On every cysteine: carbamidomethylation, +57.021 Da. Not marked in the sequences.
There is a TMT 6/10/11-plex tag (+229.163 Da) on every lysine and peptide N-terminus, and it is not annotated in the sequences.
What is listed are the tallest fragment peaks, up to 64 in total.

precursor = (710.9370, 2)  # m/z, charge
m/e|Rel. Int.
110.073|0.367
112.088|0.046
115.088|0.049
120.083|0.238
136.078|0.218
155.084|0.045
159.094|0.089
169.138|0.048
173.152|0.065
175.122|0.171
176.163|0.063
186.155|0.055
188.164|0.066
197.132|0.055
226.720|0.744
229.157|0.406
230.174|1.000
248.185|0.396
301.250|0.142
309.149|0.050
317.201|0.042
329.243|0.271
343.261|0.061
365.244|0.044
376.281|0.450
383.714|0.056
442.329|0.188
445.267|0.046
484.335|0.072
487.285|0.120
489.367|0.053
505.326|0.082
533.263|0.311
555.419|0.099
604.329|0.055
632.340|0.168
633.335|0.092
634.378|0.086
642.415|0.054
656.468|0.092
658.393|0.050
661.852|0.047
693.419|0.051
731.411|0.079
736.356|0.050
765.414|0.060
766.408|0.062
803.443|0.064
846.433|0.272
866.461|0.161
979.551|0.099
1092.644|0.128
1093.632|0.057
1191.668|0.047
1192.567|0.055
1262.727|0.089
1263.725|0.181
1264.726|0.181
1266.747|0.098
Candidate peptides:
* VLLTMEEK, probability 99%
PTMs: only the fixed ones | Calculated mass: 1419.8413 Da | Mass error: +12.8 ppm | Share of listed intensity explained: 34% | Cleavages seen: 7 of 7 | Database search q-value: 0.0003
Matched peaks:
230.174 cleaved tag
301.250 a1
329.243 b1
376.281 y1
442.329 b2
505.326 y2
555.419 b3
634.378 y3
656.468 b4
765.414 y4
866.461 y5
979.551 y6
1092.644 y7
1093.632 y7 isotope

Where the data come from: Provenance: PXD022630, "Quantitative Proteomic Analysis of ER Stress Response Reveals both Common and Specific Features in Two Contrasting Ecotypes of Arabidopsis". Sampled organism(s): Arabidopsis thaliana. Peptides were generated by digestion with trypsin. Instrument used: Q Exactive. Fragmentation used: HCD.